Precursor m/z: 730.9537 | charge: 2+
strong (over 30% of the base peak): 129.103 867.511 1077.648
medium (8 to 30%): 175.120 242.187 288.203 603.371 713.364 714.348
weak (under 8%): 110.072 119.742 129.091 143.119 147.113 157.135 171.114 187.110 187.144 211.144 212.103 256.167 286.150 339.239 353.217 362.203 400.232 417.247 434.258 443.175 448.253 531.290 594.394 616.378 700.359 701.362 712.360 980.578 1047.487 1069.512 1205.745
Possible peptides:
1) AAIKPIPSIAVPQR | 90%
PTMs: none
Cleavages seen: 6 of 13
Protein: Chorismate synthase (aroC, A0A4P6HJH5)
Protein positions: 289-302
Stretches of unproven order: A1-I3, P7-V11, P12-Q13
Interpreted peaks:
143.119  AV-28 internal
171.114  AV internal
175.120  y1
211.144  PI internal
242.187  IK internal
256.167  b3
286.150  y2-17
339.239  IKP internal
400.232  y3
434.258  y8^2+
594.394  b6
603.371  y11^2+
867.511  y8
980.578  y9
1077.648  y10
1205.745  y11

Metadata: Conditions of this sample: material: cells; genotype: wild type; treatment: electron donor: methanol; dose: 20 mM; medium: sulfate basal medium with cobalt and vitamin B12; time: mid-exponential phase. The digestion used trypsin. Acquisition: HCD on Orbitrap Exploris 480.